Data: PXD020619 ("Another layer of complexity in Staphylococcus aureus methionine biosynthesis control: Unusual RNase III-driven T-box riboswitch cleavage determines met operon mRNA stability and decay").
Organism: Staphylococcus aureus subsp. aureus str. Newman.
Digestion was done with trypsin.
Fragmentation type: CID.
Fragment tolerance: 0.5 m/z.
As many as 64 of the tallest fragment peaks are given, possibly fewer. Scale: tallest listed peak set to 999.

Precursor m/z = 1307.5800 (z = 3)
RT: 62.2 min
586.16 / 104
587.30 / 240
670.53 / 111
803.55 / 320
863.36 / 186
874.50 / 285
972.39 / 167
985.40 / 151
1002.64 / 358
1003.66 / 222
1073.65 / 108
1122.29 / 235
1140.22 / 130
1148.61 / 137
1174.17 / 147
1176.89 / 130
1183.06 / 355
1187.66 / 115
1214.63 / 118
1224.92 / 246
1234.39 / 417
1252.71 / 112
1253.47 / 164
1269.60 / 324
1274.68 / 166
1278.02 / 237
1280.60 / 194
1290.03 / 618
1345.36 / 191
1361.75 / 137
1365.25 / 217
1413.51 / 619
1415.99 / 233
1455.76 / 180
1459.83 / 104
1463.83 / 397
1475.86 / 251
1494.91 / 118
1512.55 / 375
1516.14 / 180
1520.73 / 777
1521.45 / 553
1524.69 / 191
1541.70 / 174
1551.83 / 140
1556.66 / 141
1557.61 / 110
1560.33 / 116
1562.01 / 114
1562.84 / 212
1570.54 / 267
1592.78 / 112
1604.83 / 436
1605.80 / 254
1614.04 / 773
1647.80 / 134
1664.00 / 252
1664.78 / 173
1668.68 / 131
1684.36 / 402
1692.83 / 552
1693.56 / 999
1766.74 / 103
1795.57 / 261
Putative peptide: SGSTGFGTSVNTSSNATSK[+8.0142]DESFTSNSSNAQATDSVSER[+10.0083] (high)
Molecular formula: C142[13C]12H244N42[15N]6O71 | Theoretical neutral mass: 3919.7183 Da | Intensity explained: 45% | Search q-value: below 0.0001 | Observed mass: 3919.718 Da
Marked peaks: [(587.30, "y5"), (803.55, "y7"), (874.50, "y8"), (1002.64, "y9"), (1003.66, "y9 isotope"), (1073.65, "y10"), (1183.06, "y22++"), (1187.66, "y11"), (1252.71, "b14-H2O"), (1274.68, "y12"), (1280.60, "b26++"), (1361.75, "y13"), (1413.51, "y27++"), (1415.99, "b29-H2O++"), (1455.76, "b16"), (1463.83, "y28++"), (1475.86, "y14"), (1520.73, "y29++"), (1556.66, "b17"), (1557.61, "b17 isotope"), (1562.84, "y15"), (1570.54, "y30++"), (1614.04, "y31++"), (1664.00, "y16"), (1692.83, "y33++"), (1766.74, "y34++")]